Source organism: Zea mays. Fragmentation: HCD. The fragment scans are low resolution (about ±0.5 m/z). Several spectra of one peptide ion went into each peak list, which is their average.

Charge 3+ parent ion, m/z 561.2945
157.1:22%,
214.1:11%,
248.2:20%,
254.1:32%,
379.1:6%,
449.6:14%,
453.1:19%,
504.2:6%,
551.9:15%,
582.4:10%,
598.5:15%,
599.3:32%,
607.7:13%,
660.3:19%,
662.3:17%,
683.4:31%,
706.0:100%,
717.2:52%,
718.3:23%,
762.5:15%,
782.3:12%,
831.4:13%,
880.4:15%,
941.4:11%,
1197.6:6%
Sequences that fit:
#1 ASLPVQQQLGM(ox)QHTK | 90%
PTMs: oxidation on M11
Monoisotopic mass: 1680.8617 Da
Backbone bonds with an ion: 6 of 14
Ion assignments: 248.2 [y2], 660.3 [y5], 717.2 [y6], 607.7 [y10²⁺], 706.0 [y12²⁺], 762.5 [y13²⁺], 941.4 [y8-NH3], 1197.6 [y10-NH3], 254.1 [b3-H2O], 718.3 [y6 13C]